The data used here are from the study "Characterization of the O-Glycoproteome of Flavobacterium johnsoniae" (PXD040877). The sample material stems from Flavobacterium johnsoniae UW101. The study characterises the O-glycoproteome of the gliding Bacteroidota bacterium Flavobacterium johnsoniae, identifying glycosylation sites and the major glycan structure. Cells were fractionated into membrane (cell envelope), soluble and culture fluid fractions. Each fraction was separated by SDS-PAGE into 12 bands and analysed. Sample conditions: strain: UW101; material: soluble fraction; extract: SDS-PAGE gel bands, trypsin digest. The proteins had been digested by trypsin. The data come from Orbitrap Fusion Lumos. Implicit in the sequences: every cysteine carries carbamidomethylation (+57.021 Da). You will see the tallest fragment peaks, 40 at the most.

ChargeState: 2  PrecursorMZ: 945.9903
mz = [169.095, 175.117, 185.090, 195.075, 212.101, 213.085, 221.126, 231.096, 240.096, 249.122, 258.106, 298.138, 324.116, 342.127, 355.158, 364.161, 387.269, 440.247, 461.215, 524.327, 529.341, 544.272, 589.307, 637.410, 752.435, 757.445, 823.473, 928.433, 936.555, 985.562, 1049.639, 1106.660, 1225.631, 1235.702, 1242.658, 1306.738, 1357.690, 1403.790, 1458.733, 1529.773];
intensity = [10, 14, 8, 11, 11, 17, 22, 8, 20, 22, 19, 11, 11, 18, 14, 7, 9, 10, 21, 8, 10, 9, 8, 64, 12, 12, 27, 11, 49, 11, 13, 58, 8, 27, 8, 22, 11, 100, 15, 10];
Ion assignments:
y(13): 1403.790
y(5): 637.410
y(10): 1106.660
y(8): 936.555
y(7): 823.473
y(11): 1235.702
y(12): 1306.738
int EQ-H2O: 240.096
int EQ: 258.106
b(3)-H2O: 342.127
b(2)-H2O: 213.085
y(1): 175.117
int EQP: 355.158
y(9): 1049.639
y(6): 752.435
int PAE: 298.138
int PA: 169.095
y(3): 387.269
y(4): 524.327
b(2): 231.096
Best candidate: ETEQPAEGIIADLHVIR
How sure: 99%
Formula: C82H135N23O28; Error: -9.9 ppm; Matched intensity: 69%; Cleavages seen: 13 of 16
Likely interfering peptide: TFIATDQEEVVEGVVVR (2+, m/z 945.99): b(2) 249.122, y(5) 529.341, y(9) 985.562, y(11) 1242.658, y(12) 1357.690, y(13) 1458.733, y(14) 1529.773